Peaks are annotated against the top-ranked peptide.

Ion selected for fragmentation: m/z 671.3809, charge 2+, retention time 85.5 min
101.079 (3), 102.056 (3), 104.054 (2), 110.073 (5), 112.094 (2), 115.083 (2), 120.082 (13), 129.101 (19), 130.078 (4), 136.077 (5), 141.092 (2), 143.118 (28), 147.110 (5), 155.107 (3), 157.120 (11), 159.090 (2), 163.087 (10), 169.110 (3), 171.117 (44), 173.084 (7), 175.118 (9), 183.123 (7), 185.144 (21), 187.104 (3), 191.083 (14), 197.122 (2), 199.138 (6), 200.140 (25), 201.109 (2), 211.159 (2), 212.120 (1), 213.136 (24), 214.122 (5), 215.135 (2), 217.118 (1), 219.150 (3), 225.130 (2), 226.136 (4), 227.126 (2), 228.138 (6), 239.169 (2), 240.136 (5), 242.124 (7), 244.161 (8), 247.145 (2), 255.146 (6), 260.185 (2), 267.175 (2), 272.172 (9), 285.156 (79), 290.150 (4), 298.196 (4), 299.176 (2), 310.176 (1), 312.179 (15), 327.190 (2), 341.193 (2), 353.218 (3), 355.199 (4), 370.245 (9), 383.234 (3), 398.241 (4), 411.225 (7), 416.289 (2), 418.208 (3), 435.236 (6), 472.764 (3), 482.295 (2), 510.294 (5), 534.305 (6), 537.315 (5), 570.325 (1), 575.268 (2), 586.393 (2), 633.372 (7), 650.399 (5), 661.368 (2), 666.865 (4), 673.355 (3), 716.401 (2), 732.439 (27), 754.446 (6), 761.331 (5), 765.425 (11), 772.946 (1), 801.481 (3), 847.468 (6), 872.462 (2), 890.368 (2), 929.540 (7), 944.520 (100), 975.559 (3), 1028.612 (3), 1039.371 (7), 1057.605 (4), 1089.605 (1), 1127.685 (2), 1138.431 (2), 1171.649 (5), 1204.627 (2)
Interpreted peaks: 136.077: immonium Y, 143.118: a2, 175.118: y1, 255.146: y2-NH3, 272.172: y2, 285.156: b3, 370.245: a4, 398.241: b4, 411.225: internal-PDVV, 418.208: y3-NH3, 435.236: y3, 472.764: y8^2+, 510.294: internal-PDVVV, 534.305: y4, 633.372: y5, 673.355: internal-PDVVVY, 732.439: y6, 847.468: y7, 944.520: y8, 1057.605: y9, 1171.649: y10
Match: AVNIPDVVVYPR
Estimated probability: 0.99
Modifications: none
Molecular formula: C62H100N16O17
Bonds covered: 10 of 11
Neutral mass: 1340.747 Da

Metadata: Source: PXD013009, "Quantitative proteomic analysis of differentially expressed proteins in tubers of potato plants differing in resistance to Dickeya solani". Species sampled: Solanum tuberosum. Conditions of this sample: material: tuber tissue. Peptides were produced with trypsin as the protease. The instrument used was Q Exactive.